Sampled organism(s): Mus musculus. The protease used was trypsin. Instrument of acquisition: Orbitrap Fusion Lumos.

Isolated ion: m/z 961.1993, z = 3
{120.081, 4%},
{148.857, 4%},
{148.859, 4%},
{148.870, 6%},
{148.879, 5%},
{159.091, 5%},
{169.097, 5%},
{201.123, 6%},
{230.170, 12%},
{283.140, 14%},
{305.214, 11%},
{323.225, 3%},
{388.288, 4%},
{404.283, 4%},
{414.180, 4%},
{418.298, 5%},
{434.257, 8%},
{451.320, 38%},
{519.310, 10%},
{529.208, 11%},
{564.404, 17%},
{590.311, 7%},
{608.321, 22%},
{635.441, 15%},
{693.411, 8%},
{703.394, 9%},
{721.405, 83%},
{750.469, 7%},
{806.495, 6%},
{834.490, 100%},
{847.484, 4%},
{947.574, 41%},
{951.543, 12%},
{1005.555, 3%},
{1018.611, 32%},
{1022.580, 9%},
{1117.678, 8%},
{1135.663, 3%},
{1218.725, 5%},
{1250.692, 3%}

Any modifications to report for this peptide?
Yes, it bears a TMTpro tag on the N-terminus and a TMTpro tag on K22.

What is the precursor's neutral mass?
Multiplying (m/z − 1.00728) by 3 gives a neutral mass of 2880.576 Da.

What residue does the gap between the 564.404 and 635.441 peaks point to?
Observed 71.037, residue mass 71.037, matched to alanine (A).

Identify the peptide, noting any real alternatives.
* [+304.2071]-ESSLILAVTPANMDLANSDALK[+304.2071] (0.99)

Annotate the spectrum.
169.097 [int PA]; 201.123 [int SL]; 283.140 [int PAN]; 305.214 [whole tag]; 414.180 [int PANM]; 434.257 [b1]; 451.320 [y1]; 529.208 [int PANMD]; 564.404 [y2]; 590.311 [b3-H2O]; 608.321 [b3]; 635.441 [y3]; 693.411 [a4]; 703.394 [b4-H2O]; 721.405 [b4]; 750.469 [y4]; 806.495 [a5]; 834.490 [b5]; 947.574 [b6]; 951.543 [y6]; 1005.555 [y7-NH3]; 1018.611 [b7]; 1022.580 [y7]; 1117.678 [b8]; 1135.663 [y8]; 1218.725 [b9]; 1250.692 [y9]

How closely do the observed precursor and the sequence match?
Error -0.1 ppm vs. calculated m/z 961.1994.